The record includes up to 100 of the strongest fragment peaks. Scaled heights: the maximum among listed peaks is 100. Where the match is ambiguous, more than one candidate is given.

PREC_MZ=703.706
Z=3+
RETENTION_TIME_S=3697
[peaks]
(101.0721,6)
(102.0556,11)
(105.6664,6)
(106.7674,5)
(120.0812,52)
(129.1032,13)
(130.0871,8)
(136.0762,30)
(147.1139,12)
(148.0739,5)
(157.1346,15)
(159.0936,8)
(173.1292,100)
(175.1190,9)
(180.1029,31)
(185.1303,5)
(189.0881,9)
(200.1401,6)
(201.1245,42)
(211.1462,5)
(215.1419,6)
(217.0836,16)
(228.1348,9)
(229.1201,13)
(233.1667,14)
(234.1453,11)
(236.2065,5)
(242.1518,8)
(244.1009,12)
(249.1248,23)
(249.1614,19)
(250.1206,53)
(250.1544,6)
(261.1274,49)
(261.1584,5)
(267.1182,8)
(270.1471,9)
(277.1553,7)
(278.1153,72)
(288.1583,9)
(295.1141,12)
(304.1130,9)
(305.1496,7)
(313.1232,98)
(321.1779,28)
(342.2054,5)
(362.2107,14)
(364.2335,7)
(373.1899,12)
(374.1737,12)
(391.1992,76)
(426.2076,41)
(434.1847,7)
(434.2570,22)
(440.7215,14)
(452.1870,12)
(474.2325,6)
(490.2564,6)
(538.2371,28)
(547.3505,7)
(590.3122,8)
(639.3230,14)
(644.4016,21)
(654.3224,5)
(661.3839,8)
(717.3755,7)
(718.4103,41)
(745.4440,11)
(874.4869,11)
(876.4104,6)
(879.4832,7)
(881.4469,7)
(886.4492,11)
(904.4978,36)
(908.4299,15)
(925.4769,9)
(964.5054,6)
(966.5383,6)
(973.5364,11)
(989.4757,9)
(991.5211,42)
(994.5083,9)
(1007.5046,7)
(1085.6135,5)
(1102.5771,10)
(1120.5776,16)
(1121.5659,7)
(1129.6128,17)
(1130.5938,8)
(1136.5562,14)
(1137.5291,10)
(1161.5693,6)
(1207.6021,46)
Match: FLDDRNFVEVETPILSSK (prob. 0.99)
Chemical formula: C95H149N23O31
Theoretical neutral mass: 2108.0790 Da
Matched intensity: 18%
Bond coverage: 12 of 17
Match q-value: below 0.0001
Protein's organism: Saccharomyces cerevisiae
Order taken from the database: F1-L2, D3-F7
Ions assigned:
120.0812 → immonium F
321.1779 → y3
434.2570 → y4
644.4016 → y6
908.4299 → b7
233.1667 → a2
1136.5562 → b9
129.1032 → y1-H2O
147.1139 → y1
886.4492 → b15-NH3 2+
874.4869 → y8
745.4440 → y7
234.1453 → y2
102.0556 → immonium E
1102.5771 → y10
989.4757 → b8-H2O
130.0871 → y1-NH3
1007.5046 → b8
547.3505 → y5
261.1584 → b2

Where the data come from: Derived from Saccharomyces cerevisiae. Recorded for this sample: material: mitochondria; genotype: wild type; method: Orbitrap Exploris 480, DDA positive mode. Protease: trypsin. The experiment used HCD for fragmentation.